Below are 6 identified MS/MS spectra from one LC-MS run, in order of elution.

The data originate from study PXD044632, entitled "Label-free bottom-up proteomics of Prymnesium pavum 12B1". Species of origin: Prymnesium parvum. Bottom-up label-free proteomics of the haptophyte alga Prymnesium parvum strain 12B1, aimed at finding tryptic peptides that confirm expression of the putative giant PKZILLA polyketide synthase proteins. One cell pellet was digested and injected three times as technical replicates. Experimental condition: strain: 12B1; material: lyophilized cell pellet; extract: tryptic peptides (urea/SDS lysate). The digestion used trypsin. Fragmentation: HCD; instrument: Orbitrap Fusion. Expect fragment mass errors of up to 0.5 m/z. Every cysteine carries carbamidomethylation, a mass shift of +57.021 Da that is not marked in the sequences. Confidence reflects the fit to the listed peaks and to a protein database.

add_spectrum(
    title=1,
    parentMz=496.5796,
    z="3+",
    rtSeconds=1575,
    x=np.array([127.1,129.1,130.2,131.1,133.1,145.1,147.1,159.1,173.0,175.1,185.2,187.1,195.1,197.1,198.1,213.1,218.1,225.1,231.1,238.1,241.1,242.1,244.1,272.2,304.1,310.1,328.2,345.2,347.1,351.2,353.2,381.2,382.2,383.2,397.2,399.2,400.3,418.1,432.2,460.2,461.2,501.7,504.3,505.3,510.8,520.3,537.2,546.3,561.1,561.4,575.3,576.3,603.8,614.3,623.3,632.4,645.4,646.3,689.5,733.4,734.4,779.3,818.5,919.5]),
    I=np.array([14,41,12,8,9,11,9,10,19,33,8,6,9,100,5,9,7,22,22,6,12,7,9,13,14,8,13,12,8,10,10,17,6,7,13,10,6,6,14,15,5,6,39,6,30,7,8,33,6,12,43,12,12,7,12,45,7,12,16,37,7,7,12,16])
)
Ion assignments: [(197.1, "a(2)"), (632.4, "y(11)++"), (175.1, "y(1)"), (546.3, "y(9)++"), (510.8, "y(8)++"), (225.1, "b(2)"), (919.5, "y(7)"), (689.5, "y(5)"), (460.2, "y(7)++"), (304.1, "y(2)"), (432.2, "y(3)"), (397.2, "b(4)"), (561.4, "y(4)"), (603.8, "y(10)++"), (623.3, "y(11)-H2O++"), (345.2, "y(5)++"), (818.5, "y(6)"), (501.7, "y(8)-H2O++")]
Sequence: [Gln->pyro-Glu]-QIGDATTEKEKER
Est. probability: 0.99
Calculated mass: 1486.7264 Da
Explained intensity: 43%
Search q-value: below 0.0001

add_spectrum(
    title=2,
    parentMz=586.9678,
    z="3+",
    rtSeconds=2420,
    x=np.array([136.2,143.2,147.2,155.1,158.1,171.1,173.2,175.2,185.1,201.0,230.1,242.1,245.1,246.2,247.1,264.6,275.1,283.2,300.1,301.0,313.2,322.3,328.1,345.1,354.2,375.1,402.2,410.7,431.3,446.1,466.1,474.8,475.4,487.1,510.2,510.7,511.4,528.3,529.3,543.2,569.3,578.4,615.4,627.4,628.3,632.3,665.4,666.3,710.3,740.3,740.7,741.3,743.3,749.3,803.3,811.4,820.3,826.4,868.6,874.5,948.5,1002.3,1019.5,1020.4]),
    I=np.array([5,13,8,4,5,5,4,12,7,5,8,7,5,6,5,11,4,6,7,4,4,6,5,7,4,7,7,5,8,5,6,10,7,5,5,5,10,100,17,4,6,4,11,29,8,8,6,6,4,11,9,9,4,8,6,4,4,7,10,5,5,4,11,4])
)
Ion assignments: [(528.3, "y(5)"), (627.4, "y(6)"), (529.3, "y(5) iso1"), (175.2, "y(1)"), (1019.5, "b(13)"), (264.6, "y(5)++"), (511.4, "y(5)-NH3"), (474.8, "b(12)++"), (868.6, "y(9)"), (431.3, "y(4)"), (628.3, "y(6) iso1"), (749.3, "b(9)"), (246.2, "y(2)"), (874.5, "b(11)-NH3"), (158.1, "y(1)-NH3"), (948.5, "b(12)"), (410.7, "b(10)++"), (1020.4, "b(13) iso1")]
Sequence: QPHSGGAGGAAGALVPGQAR
Est. probability: 0.99
Calculated mass: 1757.8921 Da
Explained intensity: 49%
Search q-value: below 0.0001

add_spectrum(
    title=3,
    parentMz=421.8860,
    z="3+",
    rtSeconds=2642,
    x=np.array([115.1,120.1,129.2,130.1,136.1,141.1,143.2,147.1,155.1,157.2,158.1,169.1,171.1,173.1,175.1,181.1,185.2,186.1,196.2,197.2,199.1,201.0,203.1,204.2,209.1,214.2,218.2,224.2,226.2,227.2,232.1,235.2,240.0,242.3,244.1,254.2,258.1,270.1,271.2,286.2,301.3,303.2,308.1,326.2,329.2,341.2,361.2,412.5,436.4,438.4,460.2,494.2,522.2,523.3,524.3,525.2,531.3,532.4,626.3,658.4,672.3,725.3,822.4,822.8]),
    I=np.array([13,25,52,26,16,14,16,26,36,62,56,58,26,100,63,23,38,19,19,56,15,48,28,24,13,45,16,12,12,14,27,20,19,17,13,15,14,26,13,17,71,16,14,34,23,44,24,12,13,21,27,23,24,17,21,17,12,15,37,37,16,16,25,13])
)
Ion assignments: [(173.1, "a(2)"), (301.3, "y(3) or a(3)"), (129.2, "y(1)-H2O"), (201.0, "b(2)"), (626.3, "y(6)"), (147.1, "y(1)"), (822.4, "y(8)"), (204.2, "y(2)"), (329.2, "b(3)"), (725.3, "y(7)"), (532.4, "y(10)++")]
Sequence: AEQLPVGMHPGK
Est. probability: 0.99
Calculated mass: 1262.6441 Da
Explained intensity: 25%
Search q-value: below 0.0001

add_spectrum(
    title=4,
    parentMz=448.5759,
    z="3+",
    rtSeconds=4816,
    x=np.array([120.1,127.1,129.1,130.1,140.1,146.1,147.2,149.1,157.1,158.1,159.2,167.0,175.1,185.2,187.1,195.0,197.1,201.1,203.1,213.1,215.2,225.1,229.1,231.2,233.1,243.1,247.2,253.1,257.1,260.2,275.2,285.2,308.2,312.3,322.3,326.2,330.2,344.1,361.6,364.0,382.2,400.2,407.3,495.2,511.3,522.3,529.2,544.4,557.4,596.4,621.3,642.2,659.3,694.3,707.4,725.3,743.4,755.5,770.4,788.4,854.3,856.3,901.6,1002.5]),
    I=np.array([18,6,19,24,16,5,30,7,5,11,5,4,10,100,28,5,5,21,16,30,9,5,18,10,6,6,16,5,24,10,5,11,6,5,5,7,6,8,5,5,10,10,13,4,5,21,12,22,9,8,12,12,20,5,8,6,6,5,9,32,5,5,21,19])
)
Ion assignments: [(185.2, "a(2)"), (788.4, "y(6)"), (213.1, "b(2)"), (147.2, "y(1)"), (130.1, "y(1)-NH3"), (544.4, "y(4)"), (901.6, "y(7)"), (659.3, "y(5)"), (129.1, "y(1)-H2O"), (1002.5, "y(8)"), (120.1, "immonium F"), (407.3, "y(3)"), (260.2, "y(2)"), (557.4, "y(9)-H2O++"), (770.4, "y(6)-H2O"), (330.2, "y(5)++")]
Sequence: LVETLEDHFLK
Est. probability: 0.99
Calculated mass: 1342.7133 Da
Explained intensity: 47%
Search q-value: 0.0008

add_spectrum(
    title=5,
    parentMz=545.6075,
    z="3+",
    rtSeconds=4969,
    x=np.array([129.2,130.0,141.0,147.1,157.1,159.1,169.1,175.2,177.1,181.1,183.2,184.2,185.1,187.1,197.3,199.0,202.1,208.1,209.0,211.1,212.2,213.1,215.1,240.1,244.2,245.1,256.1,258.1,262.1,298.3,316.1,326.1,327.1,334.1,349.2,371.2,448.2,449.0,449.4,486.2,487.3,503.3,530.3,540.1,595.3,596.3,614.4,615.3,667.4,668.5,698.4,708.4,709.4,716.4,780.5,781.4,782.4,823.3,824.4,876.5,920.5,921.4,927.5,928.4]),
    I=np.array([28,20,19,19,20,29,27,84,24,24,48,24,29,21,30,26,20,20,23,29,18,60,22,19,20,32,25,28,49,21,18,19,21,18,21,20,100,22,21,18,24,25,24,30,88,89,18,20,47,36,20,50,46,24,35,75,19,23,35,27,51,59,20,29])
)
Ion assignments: [(448.2, "y(3)"), (596.3, "b(5)-H2O"), (595.3, "y(4)"), (175.2, "y(1)"), (920.5, "y(7)"), (708.4, "y(5)"), (262.1, "y(2)"), (159.1, "immonium W"), (258.1, "b(2)"), (823.3, "y(6)"), (449.0, "y(3) iso1"), (298.3, "y(4)++"), (349.2, "b(6)-H2O++"), (157.1, "y(1)-H2O"), (371.2, "b(3)"), (927.5, "b(8)"), (614.4, "b(5)"), (486.2, "b(4)")]
Sequence: KEIDQTPDIFWSR
Est. probability: 0.99
Calculated mass: 1633.8100 Da
Explained intensity: 37%
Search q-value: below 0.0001

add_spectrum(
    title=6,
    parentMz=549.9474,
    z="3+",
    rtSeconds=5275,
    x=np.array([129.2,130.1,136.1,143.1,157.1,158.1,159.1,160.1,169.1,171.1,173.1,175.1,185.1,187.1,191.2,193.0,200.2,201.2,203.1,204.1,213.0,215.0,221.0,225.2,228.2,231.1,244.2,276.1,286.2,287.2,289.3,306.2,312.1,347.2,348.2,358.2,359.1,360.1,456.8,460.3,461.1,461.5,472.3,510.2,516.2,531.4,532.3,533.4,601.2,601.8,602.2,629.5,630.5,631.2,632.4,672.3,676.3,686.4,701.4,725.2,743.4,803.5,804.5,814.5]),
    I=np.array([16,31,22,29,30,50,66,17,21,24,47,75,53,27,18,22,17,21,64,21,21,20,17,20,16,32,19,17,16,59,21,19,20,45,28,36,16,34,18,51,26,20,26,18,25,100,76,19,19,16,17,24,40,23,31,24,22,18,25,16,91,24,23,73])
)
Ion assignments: [(531.4, "y(5)"), (175.1, "y(1)"), (203.1, "a(2)"), (460.3, "y(4)"), (347.2, "y(3)"), (630.5, "y(6) or y(12)++"), (231.1, "b(2)"), (157.1, "y(1)-H2O"), (701.4, "y(7)"), (601.2, "b(6)-NH3"), (276.1, "y(2)")]
Sequence: MVTGDNLDTAVAIATR
Est. probability: 0.99
Calculated mass: 1646.8298 Da
Explained intensity: 25%
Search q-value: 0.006